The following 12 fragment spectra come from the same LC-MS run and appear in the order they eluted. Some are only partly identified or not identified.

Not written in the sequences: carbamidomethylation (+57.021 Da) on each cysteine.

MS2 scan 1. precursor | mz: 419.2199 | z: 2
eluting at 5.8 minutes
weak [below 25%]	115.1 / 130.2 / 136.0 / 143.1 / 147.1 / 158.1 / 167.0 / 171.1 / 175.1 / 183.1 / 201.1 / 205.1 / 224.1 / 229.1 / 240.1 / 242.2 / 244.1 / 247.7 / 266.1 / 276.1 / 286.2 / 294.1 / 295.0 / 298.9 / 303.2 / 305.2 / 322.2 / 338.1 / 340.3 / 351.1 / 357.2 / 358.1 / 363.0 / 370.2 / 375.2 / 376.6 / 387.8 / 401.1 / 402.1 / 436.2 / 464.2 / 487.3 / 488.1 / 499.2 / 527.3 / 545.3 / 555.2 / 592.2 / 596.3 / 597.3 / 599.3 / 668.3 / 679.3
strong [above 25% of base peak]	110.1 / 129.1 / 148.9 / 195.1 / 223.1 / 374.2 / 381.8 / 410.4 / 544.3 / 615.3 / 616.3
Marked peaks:
ion	m/z
b2	223.1
y6	544.3
y7	615.3
a2	195.1
imm. H	110.1
precursor-H2O(2+)	410.4
y4	374.2
y7 M+1	616.3
b3	294.1
y1	175.1
y6 M+1	545.3
b4	351.1
b2-H2O	205.1
y5	487.3
a3	266.1
y3	303.2
b5	464.2
y4-NH3	357.2
y1-NH3	158.1
y3-NH3	286.2
y6-NH3	527.3
b3-H2O	276.1
y4 M+1	375.2
b7	592.2
y5 M+1	488.1
y5(2+)	244.1
y2-NH3	229.1
Best match: [+27.9949]-GHAGLAGAR
Certainty: high, 85%
Other contenders: none

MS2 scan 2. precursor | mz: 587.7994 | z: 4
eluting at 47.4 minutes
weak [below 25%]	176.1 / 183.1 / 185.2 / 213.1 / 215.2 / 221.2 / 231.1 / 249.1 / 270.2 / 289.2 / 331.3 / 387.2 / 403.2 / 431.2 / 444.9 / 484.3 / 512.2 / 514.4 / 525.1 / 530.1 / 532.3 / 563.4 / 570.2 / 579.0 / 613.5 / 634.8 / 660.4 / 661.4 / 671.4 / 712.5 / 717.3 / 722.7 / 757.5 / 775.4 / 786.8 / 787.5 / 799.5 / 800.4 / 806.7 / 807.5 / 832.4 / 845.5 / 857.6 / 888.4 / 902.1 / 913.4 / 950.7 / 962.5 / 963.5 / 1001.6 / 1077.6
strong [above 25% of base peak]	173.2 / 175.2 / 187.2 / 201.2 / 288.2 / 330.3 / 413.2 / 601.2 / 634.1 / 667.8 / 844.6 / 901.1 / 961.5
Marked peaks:
ion	m/z
y2	288.2
y15(2+)	901.1
y15(3+)	601.2
y14(2+)	844.6
a2	173.2
y16(3+)	634.1
b2	201.2
y1	175.2
y6	775.4
y16(2+)	950.7
y5	660.4
y7(2+)	444.9
y4	532.3
b2-H2O	183.1
y7	888.4
y3	403.2
y8	1001.6
y2-H2O	270.2
Best match: EAFTVIDQN[+0.9840]RDGIIDKEDLR
Certainty: low, 50%
Other contenders: EAFTVIDQ[+0.9840]NRDGIIDKEDLR - low, 45%

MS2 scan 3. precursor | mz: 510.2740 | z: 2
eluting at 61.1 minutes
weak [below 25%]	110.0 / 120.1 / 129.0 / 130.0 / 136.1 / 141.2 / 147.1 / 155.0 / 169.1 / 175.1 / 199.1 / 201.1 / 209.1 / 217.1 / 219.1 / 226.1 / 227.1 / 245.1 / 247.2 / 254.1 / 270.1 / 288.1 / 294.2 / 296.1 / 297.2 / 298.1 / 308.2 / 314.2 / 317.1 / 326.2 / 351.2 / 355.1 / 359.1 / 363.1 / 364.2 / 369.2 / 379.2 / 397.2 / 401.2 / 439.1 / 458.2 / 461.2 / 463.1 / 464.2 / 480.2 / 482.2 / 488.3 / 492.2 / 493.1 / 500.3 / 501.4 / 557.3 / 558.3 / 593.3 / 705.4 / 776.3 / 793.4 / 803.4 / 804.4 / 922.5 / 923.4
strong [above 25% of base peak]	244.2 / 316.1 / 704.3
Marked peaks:
ion	m/z
y2	244.2
y6	704.3
b3	316.1
y6 M+1	705.4
y5	557.3
b3-H2O	298.1
b2-H2O	199.1
y2-H2O	226.1
y4	458.2
b4	463.1
a3	288.1
y1-H2O	129.0
y3	359.1
y1	147.1
imm. F	120.1
y5 M+1	558.3
b7	776.3
b4 M+1	464.2
b2	217.1
y7	803.4
Best match: [+27.9949]-TSVFVVDPK
Certainty: high, 85%
Other contenders: none

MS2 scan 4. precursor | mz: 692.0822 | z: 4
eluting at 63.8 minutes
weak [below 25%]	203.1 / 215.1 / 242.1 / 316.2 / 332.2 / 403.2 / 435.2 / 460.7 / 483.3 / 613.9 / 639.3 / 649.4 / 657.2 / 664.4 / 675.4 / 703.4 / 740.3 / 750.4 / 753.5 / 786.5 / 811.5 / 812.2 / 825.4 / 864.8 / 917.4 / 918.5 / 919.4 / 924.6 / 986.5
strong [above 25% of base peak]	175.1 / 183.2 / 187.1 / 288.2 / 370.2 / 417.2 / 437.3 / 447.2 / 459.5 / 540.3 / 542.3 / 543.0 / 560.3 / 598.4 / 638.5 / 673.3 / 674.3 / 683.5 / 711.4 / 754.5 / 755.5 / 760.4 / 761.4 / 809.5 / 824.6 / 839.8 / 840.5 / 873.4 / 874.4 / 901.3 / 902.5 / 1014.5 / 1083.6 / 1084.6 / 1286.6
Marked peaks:
ion	m/z
y6	760.4
y7	873.4
y7 M+1	874.4
y9	1083.6
y9(2+)	542.3
y6 M+1	761.4
y4	540.3
y1	175.1
y16(3+)	560.3
y7(2+)	437.3
y16(2+)	839.8
y9 M+1	1084.6
y22(3+)	811.5
b2	203.1
y20(3+)	740.3
b3-H2O	316.2
b4	435.2
y8	986.5
b11(2+)	649.4
y3	403.2
y5	703.4
Best match: DSMTISWHEPLSD[-18.0106]GGSPILGYHVER
Certainty: low, 45%
Other contenders: DSMTISWHEPLS[-18.0106]DGGSPILGYHVER - very low, 20%; DSMTISWHEPLSDGGS[-18.0106]PILGYHVER - very low, 15%

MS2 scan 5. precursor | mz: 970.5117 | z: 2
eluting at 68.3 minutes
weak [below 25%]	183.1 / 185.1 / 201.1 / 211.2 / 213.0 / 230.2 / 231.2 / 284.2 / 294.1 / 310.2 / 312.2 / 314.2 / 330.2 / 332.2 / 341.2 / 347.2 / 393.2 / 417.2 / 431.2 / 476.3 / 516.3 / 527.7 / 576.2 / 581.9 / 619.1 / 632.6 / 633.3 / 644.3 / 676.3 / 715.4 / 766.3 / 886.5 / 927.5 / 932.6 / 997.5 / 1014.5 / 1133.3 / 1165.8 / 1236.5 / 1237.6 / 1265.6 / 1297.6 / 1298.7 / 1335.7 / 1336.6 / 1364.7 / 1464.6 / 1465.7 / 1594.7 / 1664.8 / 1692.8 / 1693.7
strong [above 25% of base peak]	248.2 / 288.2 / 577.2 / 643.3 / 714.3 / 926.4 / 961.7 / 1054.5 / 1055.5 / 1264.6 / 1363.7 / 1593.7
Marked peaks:
ion	m/z
b9	1054.5
b5	643.3
b8	926.4
b9 M+1	1055.5
y2	248.2
b6	714.3
y5	577.2
b11	1264.6
b14	1593.7
precursor-H2O(2+)	961.7
b12	1363.7
b14 M+1	1594.7
b2	332.2
y3	347.2
b3	431.2
b11 M+1	1265.6
b12 M+1	1364.7
a12	1335.7
b15	1692.8
b15 M+1	1693.7
y6	676.3
y8	886.5
y12	1297.6
b8 M+1	927.5
b9(2+)	527.7
y2-NH3	231.2
y3-NH3	330.2
b10(2+)	576.2
b5 M+1	644.3
b6 M+1	715.4
y12 M+1	1298.7
y4	476.3
y9	1014.5
y9-NH3	997.5
b13	1464.6
b2-H2O	314.2
a15	1664.8
b13 M+1	1465.7
Best match: [+27.9949]-FRVPDAPDQPIVTEVTK
Certainty: moderate, 80%
Other contenders: none

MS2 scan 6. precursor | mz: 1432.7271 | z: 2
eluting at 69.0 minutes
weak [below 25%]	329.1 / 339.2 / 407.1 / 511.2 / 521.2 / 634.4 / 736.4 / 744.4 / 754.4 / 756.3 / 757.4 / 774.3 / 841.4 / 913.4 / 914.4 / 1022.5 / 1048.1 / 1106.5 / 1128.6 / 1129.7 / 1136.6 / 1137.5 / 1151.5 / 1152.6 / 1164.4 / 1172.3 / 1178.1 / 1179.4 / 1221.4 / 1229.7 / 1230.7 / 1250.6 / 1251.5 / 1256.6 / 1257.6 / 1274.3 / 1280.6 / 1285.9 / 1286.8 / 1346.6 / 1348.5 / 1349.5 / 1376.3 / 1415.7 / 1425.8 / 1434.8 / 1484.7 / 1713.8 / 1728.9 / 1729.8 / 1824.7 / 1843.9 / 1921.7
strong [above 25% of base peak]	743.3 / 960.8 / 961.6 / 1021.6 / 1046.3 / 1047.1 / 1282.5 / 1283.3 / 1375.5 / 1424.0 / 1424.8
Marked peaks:
ion	m/z
precursor-H2O(2+)	1424.0
y25(2+)	1375.5
y23(2+)	1282.5
y9	1021.6
b23(2+)	1229.7
y4	521.2
b7-H2O	736.4
b7	754.4
y5	634.4
y15	1713.8
b11	1151.5
b8	841.4
b16	1728.9
b17	1843.9
y24(2+)	1346.6
y10	1136.6
b16 M+1	1729.8
b12	1280.6
y3	407.1
b5	511.2
Best match: DGKPLKDSPNVQ[+0.9840]TSFLDNTATLNIFK
Certainty: moderate, 65%
Other contenders: DGKPLKDSPNVQTSFLDN[+0.9840]TATLNIFK - very low, 10%

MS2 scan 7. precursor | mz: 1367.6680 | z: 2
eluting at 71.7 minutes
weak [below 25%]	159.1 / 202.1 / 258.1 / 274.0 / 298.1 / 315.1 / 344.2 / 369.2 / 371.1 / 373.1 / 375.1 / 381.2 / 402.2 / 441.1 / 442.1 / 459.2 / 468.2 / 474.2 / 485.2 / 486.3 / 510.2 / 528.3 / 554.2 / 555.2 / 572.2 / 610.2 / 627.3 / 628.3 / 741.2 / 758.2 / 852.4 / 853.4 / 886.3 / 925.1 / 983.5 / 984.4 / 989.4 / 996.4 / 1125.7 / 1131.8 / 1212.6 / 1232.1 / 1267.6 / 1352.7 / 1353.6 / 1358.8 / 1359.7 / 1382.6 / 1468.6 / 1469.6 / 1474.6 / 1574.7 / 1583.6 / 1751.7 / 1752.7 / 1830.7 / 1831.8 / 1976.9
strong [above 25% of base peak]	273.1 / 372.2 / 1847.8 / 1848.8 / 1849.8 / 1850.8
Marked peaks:
ion	m/z
y17	1848.8
y17 M+1	1849.8
b4	372.2
b3	273.1
y12	1353.6
b4 M+1	373.1
b5	485.2
b2	202.1
y17(2+)	925.1
y2-H2O	258.1
y3	375.1
y17-NH3	1831.8
b7-NH3	741.2
precursor-H2O(2+)	1358.8
b6-H2O	554.2
y4	474.2
y16	1751.7
y7	853.4
b6	572.2
b5-NH3	468.2
y13	1468.6
y16 M+1	1752.7
y13 M+1	1469.6
y17-H2O	1830.7
y14	1583.6
y20(2+)	1125.7
b8	886.3
b9	983.5
a4	344.2
y18	1976.9
b7	758.2
y18(2+)	989.4
imm. W	159.1
Best match: NSAVISWKPPADDGGSWITN[+0.9840]YVVEK
Certainty: low, 50%
Other contenders: none

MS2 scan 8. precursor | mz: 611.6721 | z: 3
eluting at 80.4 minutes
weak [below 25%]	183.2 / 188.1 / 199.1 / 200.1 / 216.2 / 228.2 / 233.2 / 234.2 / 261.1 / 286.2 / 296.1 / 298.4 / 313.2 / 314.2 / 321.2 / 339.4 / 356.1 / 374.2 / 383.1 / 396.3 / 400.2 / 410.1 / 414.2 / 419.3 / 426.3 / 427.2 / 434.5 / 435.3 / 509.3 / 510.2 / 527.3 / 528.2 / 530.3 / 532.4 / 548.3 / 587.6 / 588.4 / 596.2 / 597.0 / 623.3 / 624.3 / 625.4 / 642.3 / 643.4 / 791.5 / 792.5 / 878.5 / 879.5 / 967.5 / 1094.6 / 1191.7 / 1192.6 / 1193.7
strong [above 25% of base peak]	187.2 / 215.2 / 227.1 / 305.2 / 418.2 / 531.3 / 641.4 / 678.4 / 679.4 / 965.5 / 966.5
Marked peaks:
ion	m/z
a2	187.2
y6	678.4
y9	965.5
b2	215.2
y9 M+1	966.5
y4	418.2
y6 M+1	679.4
y5	531.3
y3	305.2
y11	1191.7
y11 M+1	1192.6
y11(2+)	596.2
y8	878.5
y2	234.2
b6-H2O	624.3
b4	414.2
b5	527.3
y7	791.5
y5 M+1	532.4
b3	286.2
y8 M+1	879.5
y4 M+1	419.3
b6-H2O M+1	625.4
y10	1094.6
y4-H2O	400.2
y10(2+)	548.3
b5-H2O	509.3
Best match: TLAQLN[+0.9840]PESSLFIIASK
Certainty: low, 60%
Other contenders: TLAQLNPESSLFIIASK at M+1 - very low, 10%

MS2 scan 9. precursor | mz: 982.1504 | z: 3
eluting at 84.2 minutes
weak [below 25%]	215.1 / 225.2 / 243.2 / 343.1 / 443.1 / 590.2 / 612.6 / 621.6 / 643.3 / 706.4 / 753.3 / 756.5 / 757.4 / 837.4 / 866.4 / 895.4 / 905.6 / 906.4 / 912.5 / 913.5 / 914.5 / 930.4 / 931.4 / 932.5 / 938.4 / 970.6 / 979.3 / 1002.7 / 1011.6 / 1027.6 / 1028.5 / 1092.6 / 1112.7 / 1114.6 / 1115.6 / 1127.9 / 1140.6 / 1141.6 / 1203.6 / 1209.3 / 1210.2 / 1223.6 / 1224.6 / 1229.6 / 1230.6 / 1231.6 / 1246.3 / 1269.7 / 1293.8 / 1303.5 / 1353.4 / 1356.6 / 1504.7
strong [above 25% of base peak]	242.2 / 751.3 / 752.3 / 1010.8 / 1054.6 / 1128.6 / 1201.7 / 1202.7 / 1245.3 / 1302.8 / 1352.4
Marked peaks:
ion	m/z
y7	751.3
b2	242.2
y7 M+1	752.3
y24(2+)	1352.4
y19(2+)	1054.6
y23(2+)	1302.8
y22(2+)	1245.3
y11	1229.6
y9	979.3
y11 M+1	1230.6
y8	866.4
y10	1092.6
y2-NH3	215.1
y23-H2O(2+)	1293.8
b7 or y15(2+)	837.4
b2-NH3	225.2
Best match: IQVDAYFSPIHSQ[+0.9840]LDHLLDPSSFTGR
Certainty: moderate, 80%
Other contenders: none

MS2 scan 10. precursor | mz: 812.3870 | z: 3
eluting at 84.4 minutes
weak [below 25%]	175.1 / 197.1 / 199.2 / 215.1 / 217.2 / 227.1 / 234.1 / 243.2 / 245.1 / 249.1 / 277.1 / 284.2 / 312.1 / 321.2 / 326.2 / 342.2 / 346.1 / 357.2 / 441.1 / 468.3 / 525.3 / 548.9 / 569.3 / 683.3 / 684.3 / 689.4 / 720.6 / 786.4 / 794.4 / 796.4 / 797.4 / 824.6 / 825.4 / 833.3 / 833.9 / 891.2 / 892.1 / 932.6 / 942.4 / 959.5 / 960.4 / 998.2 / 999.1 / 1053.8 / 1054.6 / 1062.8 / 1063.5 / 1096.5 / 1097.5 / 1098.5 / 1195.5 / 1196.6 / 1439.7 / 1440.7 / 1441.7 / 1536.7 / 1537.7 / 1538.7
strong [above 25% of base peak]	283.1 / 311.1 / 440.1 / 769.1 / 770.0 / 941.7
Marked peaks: none
Best match: none found

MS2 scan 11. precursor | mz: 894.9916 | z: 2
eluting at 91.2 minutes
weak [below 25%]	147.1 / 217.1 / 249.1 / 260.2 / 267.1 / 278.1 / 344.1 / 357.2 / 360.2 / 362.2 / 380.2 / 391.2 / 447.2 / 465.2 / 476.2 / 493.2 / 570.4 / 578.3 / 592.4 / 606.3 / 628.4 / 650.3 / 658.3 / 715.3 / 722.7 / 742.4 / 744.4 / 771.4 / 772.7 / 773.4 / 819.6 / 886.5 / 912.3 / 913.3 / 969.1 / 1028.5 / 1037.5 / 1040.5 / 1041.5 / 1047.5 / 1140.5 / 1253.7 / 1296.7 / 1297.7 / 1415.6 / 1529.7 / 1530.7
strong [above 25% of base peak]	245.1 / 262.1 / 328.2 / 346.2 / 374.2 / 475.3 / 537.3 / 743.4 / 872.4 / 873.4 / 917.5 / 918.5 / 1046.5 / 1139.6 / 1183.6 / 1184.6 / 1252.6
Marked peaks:
ion	m/z
y8	917.5
y10	1183.6
b7	872.4
y9	1046.5
y10 M+1	1184.6
y8 M+1	918.5
b10	1139.6
b11	1252.6
b6	743.4
y4	537.3
y3	374.2
b3-H2O	328.2
b4-H2O	475.3
b7 M+1	873.4
b3	346.2
b2	245.1
b11 M+1	1253.7
a2	217.1
y5	650.3
y9 M+1	1047.5
y2	260.2
y11	1296.7
b9	1040.5
b10 M+1	1140.5
y10(2+)	592.4
a6	715.3
y3-NH3	357.2
b4	493.2
y1	147.1
y11 M+1	1297.7
b6 M+1	744.4
b13	1529.7
b13 M+1	1530.7
y9-H2O	1028.5
b12	1415.6
b9 M+1	1041.5
y13(2+)	773.4
a4	465.2
b10(2+)	570.4
b4-H2O M+1	476.2
b5	606.3
a5	578.3
Best match: MLTFLHEPAVLYNLK
Certainty: very high, 99%
Other contenders: none

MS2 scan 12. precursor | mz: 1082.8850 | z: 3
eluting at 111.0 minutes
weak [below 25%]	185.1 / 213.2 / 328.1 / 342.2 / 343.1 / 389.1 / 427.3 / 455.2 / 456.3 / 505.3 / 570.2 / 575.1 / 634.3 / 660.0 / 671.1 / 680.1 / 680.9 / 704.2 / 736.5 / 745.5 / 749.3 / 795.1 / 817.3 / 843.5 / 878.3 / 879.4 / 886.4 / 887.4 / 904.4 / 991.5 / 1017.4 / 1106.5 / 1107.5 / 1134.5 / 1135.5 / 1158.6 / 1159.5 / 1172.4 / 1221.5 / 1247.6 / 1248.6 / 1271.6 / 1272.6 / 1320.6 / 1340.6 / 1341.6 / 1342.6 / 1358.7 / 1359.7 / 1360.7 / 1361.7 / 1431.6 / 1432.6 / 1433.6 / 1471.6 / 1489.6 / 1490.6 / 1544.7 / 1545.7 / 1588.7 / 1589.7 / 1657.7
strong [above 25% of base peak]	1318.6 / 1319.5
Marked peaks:
ion	m/z
y12	1318.6
y12 M+1	1319.5
b3	342.2
b12-H2O	1340.6
y12(2+)	660.0
b2	213.2
y13	1431.6
y13 M+1	1432.6
b4	455.2
b13 M+1	1490.6
b12	1358.7
b12(2+)	680.1
b13	1489.6
y7	749.3
y14	1544.7
y6	634.3
y10	1106.5
b10	1158.6
y14 M+1	1545.7
y11	1221.5
y8	878.3
b12 M+1	1359.7
a2	185.1
y5	505.3
b11	1271.6
y9	991.5
y10 M+1	1107.5
b14	1588.7
b7	843.5
b4 M+1	456.3
y15	1657.7
b13-H2O	1471.6
a4	427.3
b11 M+1	1272.6
y8 M+1	879.4
b10 M+1	1159.5
Best match: VLELPYQGEELSMVILLPDDIEDESTGLK at M+1
Certainty: high, 90%
Other contenders: none

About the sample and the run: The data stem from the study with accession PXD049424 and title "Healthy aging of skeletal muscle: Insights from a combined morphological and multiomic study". The sample was taken from Homo sapiens. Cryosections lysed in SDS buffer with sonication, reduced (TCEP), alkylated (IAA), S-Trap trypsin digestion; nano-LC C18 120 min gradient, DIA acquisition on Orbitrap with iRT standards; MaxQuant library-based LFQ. Sample conditions: material: skeletal muscle biopsy; clinical group: healthy (no neuromuscular disorder); extract: whole tissue protein lysate, tryptic digest. Cleaved with trypsin. For these measurements the instrument was Orbitrap Fusion Lumos and fragmentation was done by HCD. Fragments were measured at unit resolution, so match them within 0.5 m/z.